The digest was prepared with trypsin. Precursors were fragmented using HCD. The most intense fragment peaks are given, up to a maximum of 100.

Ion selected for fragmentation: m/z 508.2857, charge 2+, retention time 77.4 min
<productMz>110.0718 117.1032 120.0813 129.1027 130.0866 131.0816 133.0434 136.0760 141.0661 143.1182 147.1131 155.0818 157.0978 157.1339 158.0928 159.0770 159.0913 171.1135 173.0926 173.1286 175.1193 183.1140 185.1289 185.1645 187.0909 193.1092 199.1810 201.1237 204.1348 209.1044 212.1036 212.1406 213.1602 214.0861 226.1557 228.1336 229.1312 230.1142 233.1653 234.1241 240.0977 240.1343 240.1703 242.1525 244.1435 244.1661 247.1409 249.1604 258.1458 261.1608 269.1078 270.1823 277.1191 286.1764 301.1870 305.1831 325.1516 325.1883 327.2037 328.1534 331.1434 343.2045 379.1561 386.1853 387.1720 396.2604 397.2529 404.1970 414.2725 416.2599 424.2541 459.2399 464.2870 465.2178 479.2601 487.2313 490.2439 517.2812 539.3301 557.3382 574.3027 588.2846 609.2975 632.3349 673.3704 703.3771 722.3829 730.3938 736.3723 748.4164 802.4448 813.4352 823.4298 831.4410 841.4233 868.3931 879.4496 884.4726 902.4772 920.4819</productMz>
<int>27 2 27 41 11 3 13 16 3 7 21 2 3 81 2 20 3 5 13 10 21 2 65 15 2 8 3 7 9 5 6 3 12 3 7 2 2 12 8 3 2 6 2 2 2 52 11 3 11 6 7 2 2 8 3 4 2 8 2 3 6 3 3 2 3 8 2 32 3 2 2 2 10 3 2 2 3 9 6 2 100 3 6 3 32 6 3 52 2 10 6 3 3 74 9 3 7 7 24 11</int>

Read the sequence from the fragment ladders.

Taking the precursor at m/z 508.2857 with its charge of 2+, we get a neutral mass of 1014.557 Da.

y fragments, read from the C-terminus, starting with one water and one proton (19.018):
y1 147.1131: +128.0953 = K
y2 244.1661: +97.0530 = P
y3 404.1970: +160.0309 = C(+57.02)
y4 517.2812: +113.0842 = L/I
y5 574.3027: +57.0215 = G
y6 673.3704: +99.0677 = V
y7 730.3938: +57.0234 = G
y8 831.4410: +101.0472 = T
y9 902.4772: +71.0362 = A
Final y -> MH+: 113.09 = L/I

Reading the b ions from the N-terminus, with a proton (1.007) as the start:
b2 185.1289: +184.1216 = maybe A + L/I; order not shown
b3 286.1764: +101.0475 = T

The peptide LATGVGLC(cam)PK is the match, with a theoretical mass of 1014.553 Da. The masses do not tell L from I, so that choice is not read from the ladders.

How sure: firm
What each peak is: y(1)-H2O at 129.1027, y(1)-NH3 at 130.0866, internal TG-CO at 131.0816, Imm-C(cam) at 133.0434, internal TG-H2O at 141.0661, internal GL-CO at 143.1182, y(1) at 147.1131, internal AT-H2O at 155.0818, internal GV at 157.0978, a(2) at 157.1339, internal TG at 159.0770, internal GL at 171.1135, internal AT at 173.0926, b(2) at 185.1289, internal ATG-H2O at 212.1036, y(2)-H2O at 226.1557, internal ATG at 230.1142, internal TGV-H2O at 240.1343, y(2) at 244.1661, internal TGV at 258.1458, internal VGL at 270.1823, b(3) at 286.1764, b(4)-H2O at 325.1883, internal GVGL at 327.2037, internal GLC(cam) at 331.1434, y(3)-H2O at 386.1853, y(3)-NH3 at 387.1720, y(3) at 404.1970, b(5)-H2O at 424.2541, y(4) at 517.2812, y(5) at 574.3027, y(6) at 673.3704, y(7) at 730.3938, y(8)-H2O at 813.4352, y(8) at 831.4410, y(9)-H2O at 884.4726, y(9) at 902.4772